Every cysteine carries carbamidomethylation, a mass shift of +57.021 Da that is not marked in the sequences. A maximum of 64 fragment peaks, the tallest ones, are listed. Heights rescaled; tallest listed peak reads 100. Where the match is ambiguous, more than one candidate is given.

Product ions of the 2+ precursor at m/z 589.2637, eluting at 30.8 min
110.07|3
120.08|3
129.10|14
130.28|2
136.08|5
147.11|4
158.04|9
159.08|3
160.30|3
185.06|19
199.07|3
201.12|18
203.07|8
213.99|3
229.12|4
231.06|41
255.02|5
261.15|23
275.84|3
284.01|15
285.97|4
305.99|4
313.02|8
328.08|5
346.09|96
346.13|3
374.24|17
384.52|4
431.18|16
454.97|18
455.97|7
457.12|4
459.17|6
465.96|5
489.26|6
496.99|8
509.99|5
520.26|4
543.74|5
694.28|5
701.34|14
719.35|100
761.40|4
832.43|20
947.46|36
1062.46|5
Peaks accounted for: {"y6": 719.35, "b3": 346.09, "b2": 231.06, "y8": 947.46, "y2": 261.15, "y7": 832.43, "int(DI-CO)": 201.12, "y3": 374.24, "a4": 431.18, "y1-H2O": 129.10, "y6-H2O": 701.34, "a2": 203.07, "y4": 489.26, "b4": 459.17, "b3-H2O": 328.08, "y1": 147.11, "int(DI)": 229.12}
Peptide call: N[+0.9840]DDIETDINK
Confidence: very strong
Modifications: deamidation on N1 | Formula: C47H76N12O23 | Precursor error: -1.5 ppm | Share of listed intensity explained: 72% | Backbone bonds with an ion: 7 of 9 | Precursor neutral mass: 1176.513 Da | Stretches of unproven order: N1-D2, E5-T6

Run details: The material is from Homo sapiens. The enzyme used for digestion was trypsin. Fragmented using HCD.